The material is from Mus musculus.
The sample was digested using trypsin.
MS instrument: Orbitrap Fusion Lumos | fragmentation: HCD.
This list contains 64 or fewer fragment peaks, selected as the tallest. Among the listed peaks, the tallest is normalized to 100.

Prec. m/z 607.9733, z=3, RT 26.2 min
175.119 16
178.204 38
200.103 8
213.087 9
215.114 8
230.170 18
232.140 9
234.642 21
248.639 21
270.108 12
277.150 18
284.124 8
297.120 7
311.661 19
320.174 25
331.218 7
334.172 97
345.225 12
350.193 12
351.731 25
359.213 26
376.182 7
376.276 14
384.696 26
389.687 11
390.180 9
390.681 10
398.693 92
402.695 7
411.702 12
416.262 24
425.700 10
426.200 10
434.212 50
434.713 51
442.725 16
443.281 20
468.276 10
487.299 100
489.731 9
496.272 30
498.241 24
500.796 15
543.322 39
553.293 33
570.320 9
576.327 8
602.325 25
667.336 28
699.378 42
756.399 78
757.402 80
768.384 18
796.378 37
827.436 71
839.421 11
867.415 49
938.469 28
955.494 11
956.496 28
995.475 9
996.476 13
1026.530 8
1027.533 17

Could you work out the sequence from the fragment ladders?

The precursor's neutral mass is 1820.898 Da, given m/z 607.9733 and charge 3+.

y series, C-terminal residue first, counted from water plus a proton (19.018):
y1 175.119: +156.101 = R
y2 232.140: +57.021 = G
y3 345.225: +113.085 = L/I
y4 416.262: +71.037 = A
y5 487.299: +71.037 = A
y6 602.325: +115.026 = D
y7 699.378: +97.053 = P
y8 756.399: +57.021 = G
y9 827.436: +71.037 = A
y10 955.494: +128.058 = Q
y11 1026.530: +71.036 = A
Last y -> MH+ (whole peptide): 795.38 = a stretch that the mass alone does not identify

We read the b series from the N-terminus, starting from a proton (1.007):
b1 359.213: +358.206 = E with the terminal +229.16
b2 496.272: +137.059 = H
b3 553.293: +57.021 = G
b4 667.336: +114.043 = N
b5 796.378: +129.042 = E
b6 867.415: +71.037 = A
b7 995.475: +128.060 = Q

(tmt)-EHGNEAQAGPDAALGR, calculated mass 1820.897 Da, is the peptide that was matched. These steps cannot tell L from I.

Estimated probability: 99%
Peaks accounted for:
  175.119 y1
  232.140 y2
  345.225 y3
  416.262 y4
  487.299 y5
  602.325 y6
  699.378 y7
  350.193 y7++
  756.399 y8
  827.436 y9
  955.494 y10
  1026.530 y11
  359.213 b1
  496.272 b2
  248.639 b2++
  553.293 b3
  277.150 b3++
  667.336 b4
  334.172 b4++
  796.378 b5
  398.693 b5++
  867.415 b6
  434.212 b6++
  995.475 b7
  498.241 b7++
  215.114 y2-NH3
  938.469 y10-NH3
  389.687 b5-H2O++
  390.180 b5-NH3++
  425.700 b6-NH3++
  489.731 b7-NH3++
  331.218 a1
  468.276 a2
  768.384 a5
  839.421 a6
  200.103 AQ internal
  213.087 PD internal
  270.108 GPD internal
  284.124 PDA internal
  230.170 cleaved tag
  426.200 b6-NH3++ iso1
  434.713 b6++ iso1